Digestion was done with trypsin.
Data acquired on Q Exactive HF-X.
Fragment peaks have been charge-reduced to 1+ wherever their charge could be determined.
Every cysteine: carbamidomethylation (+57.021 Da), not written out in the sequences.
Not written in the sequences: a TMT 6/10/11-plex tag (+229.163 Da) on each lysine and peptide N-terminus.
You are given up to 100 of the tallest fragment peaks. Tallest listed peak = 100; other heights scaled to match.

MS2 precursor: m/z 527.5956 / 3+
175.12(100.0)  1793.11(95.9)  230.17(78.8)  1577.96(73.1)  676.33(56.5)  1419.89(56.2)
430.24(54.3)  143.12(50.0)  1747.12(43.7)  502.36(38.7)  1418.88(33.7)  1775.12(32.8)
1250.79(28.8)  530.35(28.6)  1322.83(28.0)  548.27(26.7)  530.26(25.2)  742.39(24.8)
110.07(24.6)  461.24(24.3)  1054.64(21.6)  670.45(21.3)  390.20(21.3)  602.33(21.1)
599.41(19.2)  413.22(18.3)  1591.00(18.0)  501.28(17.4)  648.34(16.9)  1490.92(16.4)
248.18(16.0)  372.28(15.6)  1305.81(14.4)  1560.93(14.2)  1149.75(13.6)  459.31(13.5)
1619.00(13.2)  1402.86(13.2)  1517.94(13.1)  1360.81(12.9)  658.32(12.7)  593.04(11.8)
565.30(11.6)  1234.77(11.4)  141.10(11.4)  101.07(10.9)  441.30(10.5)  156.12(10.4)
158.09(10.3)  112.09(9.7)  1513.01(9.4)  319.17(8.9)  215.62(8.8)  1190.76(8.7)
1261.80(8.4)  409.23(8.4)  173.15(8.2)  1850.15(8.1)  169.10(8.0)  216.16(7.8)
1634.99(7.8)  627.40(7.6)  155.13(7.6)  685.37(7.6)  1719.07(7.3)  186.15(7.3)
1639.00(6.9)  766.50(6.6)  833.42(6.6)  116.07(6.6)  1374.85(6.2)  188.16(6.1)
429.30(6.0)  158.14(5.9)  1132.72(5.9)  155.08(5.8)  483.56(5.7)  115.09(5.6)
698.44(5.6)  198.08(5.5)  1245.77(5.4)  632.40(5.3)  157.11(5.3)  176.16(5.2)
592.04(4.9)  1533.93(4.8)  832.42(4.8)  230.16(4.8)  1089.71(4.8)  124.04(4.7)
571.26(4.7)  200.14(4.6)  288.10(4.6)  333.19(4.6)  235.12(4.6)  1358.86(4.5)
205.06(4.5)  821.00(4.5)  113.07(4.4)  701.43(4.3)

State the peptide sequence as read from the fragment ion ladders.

Neutral mass 1579.765 Da (precursor m/z 527.5956, 3+).

y series | from C-terminus | start H2O + H+ (19.018):
y1 175.12: +156.10 = R
y3 333.19: +158.07 = possibly A + S, or G + T
y4 430.24: +97.05 = P
y5 501.28: +71.04 = A
y6 602.33: +101.05 = T
Whole peptide (MH+) minus the last y ion: 978.44 = a gap (residues unknown)

Start at 1.007 (a proton) and follow the b series from the N-terminus:
b1 390.20: +389.19 = C(+57.02) with the terminal +229.16
b2 461.24: +71.04 = A
b3 548.27: +87.03 = S
b4 676.33: +128.06 = Q
b(n) 832.42: +156.09 = possibly R, or G + V

Given the precursor mass, the b ion at 832.42 and the y ion at 602.33 break bonds that are 147.03 apart: M(+15.99)

Combined: CASQ{156.09}M[+15.9949]TAP{158.07}R. These steps give only the mass of each gap.

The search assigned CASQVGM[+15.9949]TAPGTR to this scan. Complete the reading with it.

The gap of 156.09 is VG, calculated 156.090.
The gap of 158.07 is GT, calculated 158.069.
The peptide's calculated mass is 1579.765 Da.

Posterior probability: 99%
Identified fragments:
101.07 imm. Q
112.09 imm. R-NH3
157.11 y1-H2O
158.09 y1-NH3
175.12 y1
215.62 y4(2+)
230.17 intact tag
333.19 y3
390.20 b1
413.22 y4-NH3
430.24 y4
461.24 b2
501.28 y5
530.26 b3-H2O
548.27 b3
602.33 y6
648.34 a4
658.32 b4-H2O
676.33 b4
685.37 y7-CH4SO
742.39 y8-CH4SO
832.42 b6